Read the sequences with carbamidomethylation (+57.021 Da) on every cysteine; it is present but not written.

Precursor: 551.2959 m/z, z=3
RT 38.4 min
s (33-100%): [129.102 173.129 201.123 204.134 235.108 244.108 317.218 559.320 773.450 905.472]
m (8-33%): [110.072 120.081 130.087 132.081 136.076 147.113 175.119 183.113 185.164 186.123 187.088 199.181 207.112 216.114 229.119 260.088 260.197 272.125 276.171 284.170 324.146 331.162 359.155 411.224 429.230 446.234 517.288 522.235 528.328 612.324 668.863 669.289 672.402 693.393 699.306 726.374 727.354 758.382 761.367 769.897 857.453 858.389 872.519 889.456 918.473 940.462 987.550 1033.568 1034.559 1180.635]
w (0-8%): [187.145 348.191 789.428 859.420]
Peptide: LSDGVFKPDTFQGLK
How sure: secure, 99%
Mods: none
Elemental formula: C76H118N18O23
Error: +2.5 ppm
Explained intensity: 39%
Bond coverage: 10 of 14
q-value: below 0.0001
Source protein: Prolargin (PRELP, Q9GKN8)
Position in protein: 206-220
Residues the ladder does not order: G4-V5, P8-D9, T10-Q12
Annotated peaks:
mz,ion
120.081,Imm-F
129.102,y1-H2O
130.087,y1-NH3
147.113,y1
173.129,a2
183.113,b2-H2O
201.123,b2
260.088,int SDG
260.197,y2
272.125,int DGV
317.218,y3
359.155,int SDGV
517.288,y9++
668.863,y12++
693.393,y6
726.374,y13++
769.897,y14++
905.472,y8
1033.568,y9
1180.635,y10

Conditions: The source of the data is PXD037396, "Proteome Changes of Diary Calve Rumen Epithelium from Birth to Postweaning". The biological material was derived from Bos taurus. The sample: strain: Holstein; material: rumen epithelium. The protein sample was treated with trypsin for digestion. The instrument in this experiment was Q Exactive HF; ions were fragmented by HCD.